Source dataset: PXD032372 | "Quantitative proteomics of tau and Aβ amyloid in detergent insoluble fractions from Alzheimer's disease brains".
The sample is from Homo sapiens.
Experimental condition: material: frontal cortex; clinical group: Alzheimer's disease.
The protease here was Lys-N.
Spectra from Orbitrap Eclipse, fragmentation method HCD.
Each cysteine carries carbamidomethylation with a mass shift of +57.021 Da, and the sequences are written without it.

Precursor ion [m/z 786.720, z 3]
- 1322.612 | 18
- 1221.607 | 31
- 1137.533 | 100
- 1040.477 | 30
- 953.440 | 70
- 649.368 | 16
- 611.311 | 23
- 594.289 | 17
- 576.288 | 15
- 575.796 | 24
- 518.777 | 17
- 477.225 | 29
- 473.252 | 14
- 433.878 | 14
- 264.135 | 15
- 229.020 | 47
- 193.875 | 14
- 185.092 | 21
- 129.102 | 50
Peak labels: y5 (594.289); y8 (953.440); y8^2+ (477.225); y9 (1040.477); y10 (1137.533); y13 (1322.612); b6 (649.368); b9^2+ (518.777); b11^2+ (575.796); b12 (1221.607); b12^2+ (611.311); y5-18 (576.288); int. PS (185.092)
Top candidate: KNVLGHMQQGGAPSPFDRNFGT
Match confidence: fairly confident
PTMs: none | Species: Homo sapiens | Order taken from the database: K1-H6, M7-Q9, P15-D17, R18-T22